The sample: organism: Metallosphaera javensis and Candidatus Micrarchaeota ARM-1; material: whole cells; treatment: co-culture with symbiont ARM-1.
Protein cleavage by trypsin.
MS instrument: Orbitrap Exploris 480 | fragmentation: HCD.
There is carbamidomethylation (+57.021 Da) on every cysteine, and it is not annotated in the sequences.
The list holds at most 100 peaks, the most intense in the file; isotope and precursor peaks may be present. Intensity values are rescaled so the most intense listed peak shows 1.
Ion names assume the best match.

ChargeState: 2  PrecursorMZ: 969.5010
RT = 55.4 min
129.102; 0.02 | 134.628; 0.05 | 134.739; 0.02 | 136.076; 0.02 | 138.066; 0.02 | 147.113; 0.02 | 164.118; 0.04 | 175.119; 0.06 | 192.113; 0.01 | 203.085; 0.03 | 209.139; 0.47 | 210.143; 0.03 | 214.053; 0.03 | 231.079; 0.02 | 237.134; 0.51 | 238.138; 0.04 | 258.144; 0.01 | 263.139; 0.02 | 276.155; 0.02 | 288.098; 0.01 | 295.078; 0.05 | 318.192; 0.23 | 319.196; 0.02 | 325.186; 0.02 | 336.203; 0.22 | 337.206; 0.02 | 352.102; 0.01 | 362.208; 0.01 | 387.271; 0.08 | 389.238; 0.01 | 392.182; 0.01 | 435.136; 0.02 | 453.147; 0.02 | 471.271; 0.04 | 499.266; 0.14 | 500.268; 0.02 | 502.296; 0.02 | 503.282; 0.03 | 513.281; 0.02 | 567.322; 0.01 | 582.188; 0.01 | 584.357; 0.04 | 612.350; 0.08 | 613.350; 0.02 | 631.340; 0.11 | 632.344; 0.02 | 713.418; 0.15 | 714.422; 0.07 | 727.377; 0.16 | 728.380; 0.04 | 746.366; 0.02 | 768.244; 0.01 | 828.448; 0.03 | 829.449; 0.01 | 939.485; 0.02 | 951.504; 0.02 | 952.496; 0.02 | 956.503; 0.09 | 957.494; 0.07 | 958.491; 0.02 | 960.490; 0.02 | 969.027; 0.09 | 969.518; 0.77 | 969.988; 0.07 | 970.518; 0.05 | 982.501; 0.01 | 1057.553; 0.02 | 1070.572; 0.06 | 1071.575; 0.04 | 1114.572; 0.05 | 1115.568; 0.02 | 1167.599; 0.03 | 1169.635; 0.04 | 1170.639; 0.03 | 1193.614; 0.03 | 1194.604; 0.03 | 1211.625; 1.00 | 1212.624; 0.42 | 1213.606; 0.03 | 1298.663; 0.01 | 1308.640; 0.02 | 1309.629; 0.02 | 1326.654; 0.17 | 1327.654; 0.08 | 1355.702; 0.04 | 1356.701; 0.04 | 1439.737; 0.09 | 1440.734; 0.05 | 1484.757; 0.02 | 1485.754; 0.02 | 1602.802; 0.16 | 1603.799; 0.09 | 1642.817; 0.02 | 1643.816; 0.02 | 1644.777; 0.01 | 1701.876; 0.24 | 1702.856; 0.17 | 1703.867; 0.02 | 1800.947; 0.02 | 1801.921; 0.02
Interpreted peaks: no ion series assigned
Match: no reliable match